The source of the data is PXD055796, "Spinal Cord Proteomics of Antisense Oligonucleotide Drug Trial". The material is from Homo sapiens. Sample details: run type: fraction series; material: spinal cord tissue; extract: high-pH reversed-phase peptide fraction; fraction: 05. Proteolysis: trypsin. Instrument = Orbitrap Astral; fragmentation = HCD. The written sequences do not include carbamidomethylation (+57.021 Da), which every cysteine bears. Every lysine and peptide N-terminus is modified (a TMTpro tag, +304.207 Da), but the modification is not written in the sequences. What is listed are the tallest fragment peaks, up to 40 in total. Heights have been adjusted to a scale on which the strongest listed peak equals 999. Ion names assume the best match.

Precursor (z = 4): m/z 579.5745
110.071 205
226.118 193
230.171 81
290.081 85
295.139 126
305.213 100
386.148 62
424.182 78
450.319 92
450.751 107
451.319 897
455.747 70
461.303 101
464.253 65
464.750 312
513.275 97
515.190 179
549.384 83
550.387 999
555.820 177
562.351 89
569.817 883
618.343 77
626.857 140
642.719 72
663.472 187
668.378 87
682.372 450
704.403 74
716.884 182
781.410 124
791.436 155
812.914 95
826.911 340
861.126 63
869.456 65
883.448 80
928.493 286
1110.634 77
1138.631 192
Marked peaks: 110.071 [imm H] | 226.118 [internal-PQ] | 290.081 [internal-CE] | 305.213 [cleaved tag] | 386.148 [internal-PQC] | 451.319 [y1] | 455.747 [b6-H2O^2+] | 461.303 [b2] | 464.750 [b6^2+] | 513.275 [b7^2+] | 515.190 [internal-PQCE] | 550.387 [y2] | 569.817 [b8^2+] | 618.343 [b9^2+] | 663.472 [y3] | 682.372 [b10^2+] | 704.403 [b4] | 791.436 [b5] | 826.911 [b12^2+] | 883.448 [b13^2+] | 928.493 [b6] | 1110.634 [a8] | 1138.631 [b8]
Suggested sequence: GVGWSHPLPQCEIVK
Chance of being right: 0.99
Modifications: only the fixed ones
Matched intensity: 78%
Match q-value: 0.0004
Protein: C4b-binding protein alpha chain (C4BPA, P04003)
Measured neutral mass: 2314.269 Da